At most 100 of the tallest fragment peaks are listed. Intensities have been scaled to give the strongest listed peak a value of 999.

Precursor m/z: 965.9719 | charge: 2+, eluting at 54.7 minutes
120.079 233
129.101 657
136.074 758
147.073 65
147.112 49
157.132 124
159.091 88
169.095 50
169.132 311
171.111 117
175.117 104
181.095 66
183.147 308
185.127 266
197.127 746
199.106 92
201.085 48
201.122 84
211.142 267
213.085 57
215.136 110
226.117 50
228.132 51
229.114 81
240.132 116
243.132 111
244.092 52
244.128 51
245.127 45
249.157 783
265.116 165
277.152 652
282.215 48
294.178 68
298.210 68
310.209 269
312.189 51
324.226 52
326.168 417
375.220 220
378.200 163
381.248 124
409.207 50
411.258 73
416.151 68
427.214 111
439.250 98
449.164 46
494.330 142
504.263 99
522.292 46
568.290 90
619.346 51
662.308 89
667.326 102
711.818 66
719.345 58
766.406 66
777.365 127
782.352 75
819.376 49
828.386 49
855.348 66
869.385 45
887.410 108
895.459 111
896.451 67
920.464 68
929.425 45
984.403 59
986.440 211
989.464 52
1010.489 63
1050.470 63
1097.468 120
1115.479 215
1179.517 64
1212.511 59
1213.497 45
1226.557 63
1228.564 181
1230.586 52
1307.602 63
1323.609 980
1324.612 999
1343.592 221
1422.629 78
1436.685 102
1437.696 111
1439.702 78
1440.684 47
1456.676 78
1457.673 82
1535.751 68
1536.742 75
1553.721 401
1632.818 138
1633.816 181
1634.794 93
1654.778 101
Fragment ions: 375.220 = y3 +KDL, 504.263 = y4 +E, 667.326 = y5 +Y, 782.352 = y6 +D, 929.425 = y7 +F, 986.440 = y8 +G, 1115.479 = y9 +E, 1228.564 = y10 +I, 1343.592 = y11 +D, 1456.676 = y12 +L, 1553.721 = y13 +P, 777.365 = y13++, 1654.778 = y14 +T, 277.152 = b2 +LY, 378.200 = b3 +T, 229.114 = y2-H2O, 1097.468 = y9-H2O, 819.376 = y14-NH3++, 249.157 = a2, 294.178 = internal-TPL-H2O, 312.189 = internal-TPL, 326.168 = internal-PLD, 427.214 = internal-TPLD, 439.250 = internal-PLDI, 449.164 = internal-EGFD, 568.290 = internal-PLDIE, 120.079 = Imm-F, 136.074 = Imm-Y, 1457.673 = y12 13C
Suggested sequence: LYTPLDIEGFDYEKDL
Probability: 99%
Mods: none
Elemental formula: C90H131N17O30
Calculated monoisotopic mass: 1929.9248 Da
Error: +2.3 ppm
Share of listed intensity explained: 38%
Bond coverage: 12 of 15
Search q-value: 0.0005
Termini: one end was not made by the enzyme
Residues the ladder does not order: L1-Y2, K14-L16

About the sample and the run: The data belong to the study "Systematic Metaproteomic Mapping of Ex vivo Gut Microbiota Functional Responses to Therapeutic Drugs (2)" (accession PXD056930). Experimental condition: organism: human gut metagenome; material: feces (ex vivo cultured gut microbiota). Enzymatic digestion was performed using trypsin. Fragmentation by HCD; spectra measured on Orbitrap Exploris 480.